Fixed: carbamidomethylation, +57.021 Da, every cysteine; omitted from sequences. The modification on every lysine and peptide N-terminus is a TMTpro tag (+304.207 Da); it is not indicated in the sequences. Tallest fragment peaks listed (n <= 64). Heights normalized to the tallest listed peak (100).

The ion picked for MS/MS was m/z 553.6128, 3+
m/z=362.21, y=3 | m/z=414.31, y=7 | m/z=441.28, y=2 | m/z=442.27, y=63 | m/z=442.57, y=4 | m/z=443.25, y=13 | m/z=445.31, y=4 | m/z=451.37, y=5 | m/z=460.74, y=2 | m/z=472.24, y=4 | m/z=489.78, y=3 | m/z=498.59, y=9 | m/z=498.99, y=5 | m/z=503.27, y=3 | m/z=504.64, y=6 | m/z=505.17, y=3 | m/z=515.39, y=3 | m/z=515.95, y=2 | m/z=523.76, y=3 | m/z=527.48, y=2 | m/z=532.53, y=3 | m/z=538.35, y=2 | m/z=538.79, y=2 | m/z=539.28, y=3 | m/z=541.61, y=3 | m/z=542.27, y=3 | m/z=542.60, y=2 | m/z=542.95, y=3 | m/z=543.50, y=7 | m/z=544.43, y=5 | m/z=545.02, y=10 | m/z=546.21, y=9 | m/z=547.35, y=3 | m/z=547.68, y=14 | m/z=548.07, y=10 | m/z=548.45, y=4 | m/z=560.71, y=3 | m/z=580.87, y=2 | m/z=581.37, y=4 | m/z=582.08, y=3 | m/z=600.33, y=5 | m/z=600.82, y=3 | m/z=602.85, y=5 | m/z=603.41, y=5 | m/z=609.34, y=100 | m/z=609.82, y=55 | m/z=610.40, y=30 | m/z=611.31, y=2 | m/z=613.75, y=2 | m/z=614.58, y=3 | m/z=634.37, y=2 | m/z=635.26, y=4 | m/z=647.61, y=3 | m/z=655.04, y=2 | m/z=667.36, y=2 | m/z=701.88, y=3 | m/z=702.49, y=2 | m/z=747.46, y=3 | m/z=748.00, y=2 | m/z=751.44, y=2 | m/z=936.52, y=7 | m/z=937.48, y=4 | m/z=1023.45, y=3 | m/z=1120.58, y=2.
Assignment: HPPSPIRDECF
Conf.: 99%
Theoretical neutral mass: 1657.8207 Da
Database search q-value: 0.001
From protein: Extracellular matrix protein 1 (ECM1, A0A5K1UPK1)
Residues: 413-423
Protein's organism: Macaca mulatta
Neutral mass: 1657.817 Da
Stretches of unproven order: P5-C10
Peak labels: 414.31 a1, 442.27 b1, 498.59 b10^3, 539.28 b2, 547.68 p-18^3, 609.34 y10^2, 747.46 b10^2, 936.52 y7, 937.48 y7+i, 1023.45 y8, 1120.58 y9

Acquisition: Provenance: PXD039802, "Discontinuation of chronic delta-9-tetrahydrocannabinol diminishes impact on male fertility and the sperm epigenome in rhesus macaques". The sample analysed here came from Macaca mulatta. Protein cleavage by trypsin. The measurements were made on Orbitrap Fusion. Fragments were measured at unit resolution, so match them within 0.5 m/z.